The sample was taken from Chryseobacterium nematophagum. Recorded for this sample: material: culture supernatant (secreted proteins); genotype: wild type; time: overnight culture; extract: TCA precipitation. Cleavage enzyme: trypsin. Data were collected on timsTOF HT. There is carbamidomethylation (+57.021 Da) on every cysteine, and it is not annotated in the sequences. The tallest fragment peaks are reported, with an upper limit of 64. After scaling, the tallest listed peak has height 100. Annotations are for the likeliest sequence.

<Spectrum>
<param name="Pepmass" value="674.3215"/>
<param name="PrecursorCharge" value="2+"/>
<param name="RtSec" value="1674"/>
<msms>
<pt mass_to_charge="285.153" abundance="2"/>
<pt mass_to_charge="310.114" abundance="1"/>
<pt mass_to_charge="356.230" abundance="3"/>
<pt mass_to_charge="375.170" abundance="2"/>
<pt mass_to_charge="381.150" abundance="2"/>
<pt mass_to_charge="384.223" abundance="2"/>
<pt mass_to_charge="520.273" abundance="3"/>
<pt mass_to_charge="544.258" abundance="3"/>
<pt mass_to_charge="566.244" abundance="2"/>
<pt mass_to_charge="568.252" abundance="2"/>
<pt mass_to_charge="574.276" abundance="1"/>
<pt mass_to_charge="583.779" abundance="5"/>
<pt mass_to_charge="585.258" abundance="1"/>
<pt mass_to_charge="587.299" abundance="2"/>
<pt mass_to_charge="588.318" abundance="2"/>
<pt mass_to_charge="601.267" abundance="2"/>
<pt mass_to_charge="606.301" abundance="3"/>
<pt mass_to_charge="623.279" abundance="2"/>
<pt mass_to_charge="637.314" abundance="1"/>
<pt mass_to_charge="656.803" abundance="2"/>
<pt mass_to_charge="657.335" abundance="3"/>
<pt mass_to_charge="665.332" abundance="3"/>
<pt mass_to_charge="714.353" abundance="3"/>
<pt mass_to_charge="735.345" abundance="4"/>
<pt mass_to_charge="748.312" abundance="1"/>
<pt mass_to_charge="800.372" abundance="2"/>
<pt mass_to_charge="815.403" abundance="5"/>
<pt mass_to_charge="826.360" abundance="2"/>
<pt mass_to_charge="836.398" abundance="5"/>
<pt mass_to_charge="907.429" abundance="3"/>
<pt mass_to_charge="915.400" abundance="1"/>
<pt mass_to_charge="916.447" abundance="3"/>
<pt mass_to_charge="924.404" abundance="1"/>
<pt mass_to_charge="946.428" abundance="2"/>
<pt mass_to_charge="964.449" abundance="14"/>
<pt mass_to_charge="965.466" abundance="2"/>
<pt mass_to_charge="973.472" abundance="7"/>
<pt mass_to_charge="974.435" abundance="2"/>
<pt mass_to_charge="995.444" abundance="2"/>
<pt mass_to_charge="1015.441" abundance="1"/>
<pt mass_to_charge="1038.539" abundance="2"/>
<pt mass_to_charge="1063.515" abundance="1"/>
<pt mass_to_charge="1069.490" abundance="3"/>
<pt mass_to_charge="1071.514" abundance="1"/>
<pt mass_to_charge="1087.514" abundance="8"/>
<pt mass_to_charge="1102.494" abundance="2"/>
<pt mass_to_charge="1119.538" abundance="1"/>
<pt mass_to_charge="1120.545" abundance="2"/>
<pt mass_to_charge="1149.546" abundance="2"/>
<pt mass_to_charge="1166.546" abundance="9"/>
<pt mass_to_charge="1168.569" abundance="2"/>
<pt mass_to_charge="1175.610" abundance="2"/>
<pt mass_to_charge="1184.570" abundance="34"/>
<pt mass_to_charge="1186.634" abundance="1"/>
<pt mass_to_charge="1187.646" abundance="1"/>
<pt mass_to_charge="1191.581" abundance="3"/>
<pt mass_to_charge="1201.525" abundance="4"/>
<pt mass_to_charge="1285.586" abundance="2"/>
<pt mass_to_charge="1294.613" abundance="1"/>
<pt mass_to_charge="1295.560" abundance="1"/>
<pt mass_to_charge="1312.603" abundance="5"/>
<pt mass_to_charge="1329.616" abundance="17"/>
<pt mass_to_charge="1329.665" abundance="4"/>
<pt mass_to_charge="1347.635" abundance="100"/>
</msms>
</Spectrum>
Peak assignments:
b10	1087.514
b11	1201.525
b10^2+	544.258
y4-NH3	520.273
prec-H2O^2+	665.332
y3-H2O	356.230
b10-H2O	1069.490
y10	1175.610
b11^2+	601.267
b4	381.150
y9	1038.539
b9	974.435
a9	946.428
b6	623.279
b3	310.114
y11-NH3^2+	637.314
Best candidate: GDHAEISTYLNK, 90%
Modifications: none
Calculated mass: 1346.6466 Da
Precursor mass error: -13.5 ppm
Explained intensity: 13%
Precursor neutral mass: 1346.628 Da
Order not fixed by the main ion series: G1-D2, E5-I6, S7-Y9